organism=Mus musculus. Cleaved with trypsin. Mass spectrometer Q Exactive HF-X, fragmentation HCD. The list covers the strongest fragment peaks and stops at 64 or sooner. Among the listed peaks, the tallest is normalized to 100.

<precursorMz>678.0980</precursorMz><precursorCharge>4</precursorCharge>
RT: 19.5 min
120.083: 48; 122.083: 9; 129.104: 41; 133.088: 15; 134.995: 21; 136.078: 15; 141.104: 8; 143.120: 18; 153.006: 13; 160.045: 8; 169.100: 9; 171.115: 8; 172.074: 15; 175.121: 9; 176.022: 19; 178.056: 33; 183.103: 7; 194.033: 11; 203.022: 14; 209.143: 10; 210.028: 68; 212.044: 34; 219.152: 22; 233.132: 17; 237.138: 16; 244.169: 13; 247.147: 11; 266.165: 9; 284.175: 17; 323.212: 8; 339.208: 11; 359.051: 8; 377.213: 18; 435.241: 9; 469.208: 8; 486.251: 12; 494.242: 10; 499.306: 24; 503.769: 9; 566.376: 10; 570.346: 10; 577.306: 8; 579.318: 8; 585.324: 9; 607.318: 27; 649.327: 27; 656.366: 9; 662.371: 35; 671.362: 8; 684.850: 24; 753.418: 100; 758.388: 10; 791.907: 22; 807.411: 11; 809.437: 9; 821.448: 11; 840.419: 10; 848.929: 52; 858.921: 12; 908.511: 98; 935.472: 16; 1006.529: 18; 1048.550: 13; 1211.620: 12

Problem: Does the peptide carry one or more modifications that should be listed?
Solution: Nope.

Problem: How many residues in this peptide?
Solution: Number of residues: 23.

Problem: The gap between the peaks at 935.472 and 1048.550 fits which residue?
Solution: The step is 113.078; leucine or isoleucine (L/I) has residue mass 113.084 and matches it.

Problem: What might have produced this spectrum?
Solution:
#1 HVQELAEQLYKNENPYPAVAMHK, 90%

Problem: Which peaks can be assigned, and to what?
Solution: 129.10: y1-H2O; 136.08: imm Y; 183.10: b3++; 209.14: a2; 237.14: b2; 266.17: y2-H2O; 284.18: y2; 339.21: int(PAVA); 377.21: y7++; 486.25: y4; 494.24: b4; 585.32: y5; 656.37: y6; 753.42: y7; 791.91: b13++; 807.41: b7; 840.42: b14-NH3++; 848.93: b14++; 935.47: b8; 1048.55: b9; 1211.62: b10

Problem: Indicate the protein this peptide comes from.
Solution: Myotubularin-related protein 5 (Sbf1, Q6ZPE2), residues 466 to 488.

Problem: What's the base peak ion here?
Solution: Ion y7 is the peak at m/z 753.418: the last 7 residues (PAVAMHK), charge 1+.

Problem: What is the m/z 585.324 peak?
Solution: Peak m/z 585.324 -> y5: the last 5 residues (VAMHK), charge 1+.